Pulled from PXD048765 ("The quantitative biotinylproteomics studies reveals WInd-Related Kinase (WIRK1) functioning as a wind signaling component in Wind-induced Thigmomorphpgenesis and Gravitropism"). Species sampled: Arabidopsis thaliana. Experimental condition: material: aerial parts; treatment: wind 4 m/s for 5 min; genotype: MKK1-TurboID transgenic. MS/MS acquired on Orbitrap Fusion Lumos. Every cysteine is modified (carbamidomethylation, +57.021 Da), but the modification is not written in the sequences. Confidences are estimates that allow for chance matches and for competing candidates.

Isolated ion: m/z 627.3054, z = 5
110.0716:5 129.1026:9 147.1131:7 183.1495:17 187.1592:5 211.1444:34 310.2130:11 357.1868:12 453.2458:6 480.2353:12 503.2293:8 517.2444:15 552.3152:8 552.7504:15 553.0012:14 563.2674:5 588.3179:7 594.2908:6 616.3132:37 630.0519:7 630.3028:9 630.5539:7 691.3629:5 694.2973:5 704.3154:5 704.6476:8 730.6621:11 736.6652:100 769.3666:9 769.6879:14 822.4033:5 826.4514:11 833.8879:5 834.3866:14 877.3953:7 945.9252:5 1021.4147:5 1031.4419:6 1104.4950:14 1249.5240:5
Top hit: unidentified